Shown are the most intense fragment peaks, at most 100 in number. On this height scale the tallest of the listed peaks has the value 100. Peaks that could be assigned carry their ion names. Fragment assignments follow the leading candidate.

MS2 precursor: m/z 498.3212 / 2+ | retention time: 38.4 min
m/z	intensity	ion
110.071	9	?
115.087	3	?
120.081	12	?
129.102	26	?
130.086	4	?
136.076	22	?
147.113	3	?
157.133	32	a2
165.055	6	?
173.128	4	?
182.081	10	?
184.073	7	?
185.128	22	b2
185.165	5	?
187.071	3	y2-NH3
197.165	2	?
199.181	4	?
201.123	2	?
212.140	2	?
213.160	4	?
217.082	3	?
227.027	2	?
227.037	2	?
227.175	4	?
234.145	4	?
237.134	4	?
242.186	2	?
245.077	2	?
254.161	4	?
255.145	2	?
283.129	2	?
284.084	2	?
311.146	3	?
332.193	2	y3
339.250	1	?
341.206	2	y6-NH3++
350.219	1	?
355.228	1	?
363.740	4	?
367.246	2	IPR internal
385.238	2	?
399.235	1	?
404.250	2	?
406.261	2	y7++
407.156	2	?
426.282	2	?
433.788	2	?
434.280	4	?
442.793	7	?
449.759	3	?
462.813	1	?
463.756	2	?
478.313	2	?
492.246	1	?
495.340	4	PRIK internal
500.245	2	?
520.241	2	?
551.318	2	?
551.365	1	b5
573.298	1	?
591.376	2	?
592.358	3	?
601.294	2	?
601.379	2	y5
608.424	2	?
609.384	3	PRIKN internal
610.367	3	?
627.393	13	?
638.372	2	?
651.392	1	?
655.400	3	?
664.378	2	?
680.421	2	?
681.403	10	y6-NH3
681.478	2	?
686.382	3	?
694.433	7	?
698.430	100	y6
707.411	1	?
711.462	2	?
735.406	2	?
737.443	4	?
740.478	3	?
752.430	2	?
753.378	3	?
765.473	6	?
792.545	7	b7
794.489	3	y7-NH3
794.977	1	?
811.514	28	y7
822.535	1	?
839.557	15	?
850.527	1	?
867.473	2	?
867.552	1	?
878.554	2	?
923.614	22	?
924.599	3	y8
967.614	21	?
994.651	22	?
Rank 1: ALIPRIKNA
Match confidence: 99%
Chemical formula: C45H82N14O11; Calculated mass: 994.6287 Da; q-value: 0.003; From protein: SCY1-like protein 2 (SCYL2, Q6P3W7); Location: 487-495; Organism: Homo sapiens; Measured neutral mass: 994.628 Da; Residues the ladder does not order: N8-A9

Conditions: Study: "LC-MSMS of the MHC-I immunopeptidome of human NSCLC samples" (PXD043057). Organism(s): Homo sapiens. Sample details: material: lung tumor tissue; clinical group: non-small cell lung carcinoma; extract: MHC class I immunoprecipitation (W6/32), eluted peptides. Undigested sample; no protease applied. The data come from orbitrap.